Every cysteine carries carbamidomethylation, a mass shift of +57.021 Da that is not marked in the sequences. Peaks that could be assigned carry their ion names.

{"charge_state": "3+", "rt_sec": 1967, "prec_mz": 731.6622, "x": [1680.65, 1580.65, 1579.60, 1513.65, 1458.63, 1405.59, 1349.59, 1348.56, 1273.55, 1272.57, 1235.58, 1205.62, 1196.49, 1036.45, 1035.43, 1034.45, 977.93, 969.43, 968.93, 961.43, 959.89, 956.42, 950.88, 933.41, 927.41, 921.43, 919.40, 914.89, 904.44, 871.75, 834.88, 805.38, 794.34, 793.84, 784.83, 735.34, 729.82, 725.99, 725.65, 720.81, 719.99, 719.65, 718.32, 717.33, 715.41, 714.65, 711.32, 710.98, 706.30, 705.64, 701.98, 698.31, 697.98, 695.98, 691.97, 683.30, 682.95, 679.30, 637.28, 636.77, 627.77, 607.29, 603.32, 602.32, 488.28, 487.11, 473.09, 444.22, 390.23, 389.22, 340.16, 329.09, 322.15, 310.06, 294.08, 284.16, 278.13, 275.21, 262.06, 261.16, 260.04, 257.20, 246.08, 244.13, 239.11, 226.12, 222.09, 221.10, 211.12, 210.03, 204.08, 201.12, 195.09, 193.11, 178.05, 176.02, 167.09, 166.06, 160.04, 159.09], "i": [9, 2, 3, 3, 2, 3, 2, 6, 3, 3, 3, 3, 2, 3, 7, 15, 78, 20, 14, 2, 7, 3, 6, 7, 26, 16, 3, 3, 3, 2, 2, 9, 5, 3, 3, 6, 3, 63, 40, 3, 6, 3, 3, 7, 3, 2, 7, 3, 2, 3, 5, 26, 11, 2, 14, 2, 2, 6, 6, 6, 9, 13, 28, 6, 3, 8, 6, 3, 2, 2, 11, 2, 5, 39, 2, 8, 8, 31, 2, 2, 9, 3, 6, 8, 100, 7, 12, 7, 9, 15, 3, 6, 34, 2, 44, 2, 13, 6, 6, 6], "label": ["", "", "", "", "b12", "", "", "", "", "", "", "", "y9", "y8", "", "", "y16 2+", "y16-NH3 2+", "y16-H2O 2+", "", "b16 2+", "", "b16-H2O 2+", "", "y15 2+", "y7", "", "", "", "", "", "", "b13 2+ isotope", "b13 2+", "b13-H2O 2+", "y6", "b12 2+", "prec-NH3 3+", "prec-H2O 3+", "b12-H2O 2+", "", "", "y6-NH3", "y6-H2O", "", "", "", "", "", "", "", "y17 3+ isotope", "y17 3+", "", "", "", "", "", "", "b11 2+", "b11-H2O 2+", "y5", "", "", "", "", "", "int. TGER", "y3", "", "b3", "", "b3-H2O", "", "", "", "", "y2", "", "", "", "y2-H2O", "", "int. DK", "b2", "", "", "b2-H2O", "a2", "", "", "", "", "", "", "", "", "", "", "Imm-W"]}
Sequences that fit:
#1 THTGERPFACDWQGCDKK (prob. 99%)
Mods: only the fixed ones
Formula: C92H137N29O30S2
Calculated mass: 2191.9528 Da
Precursor error: +5.5 ppm
Cleavages seen: 10 of 17
Protein: Krueppel-like factor 16 (KLF16, Q9BXK1)
Observed mass: 2191.965 Da
Order not fixed by the main ion series: G4-A9, G14-C15

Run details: Material from Homo sapiens was analysed. Digestion enzyme: trypsin. Peptide fragmentation: HCD.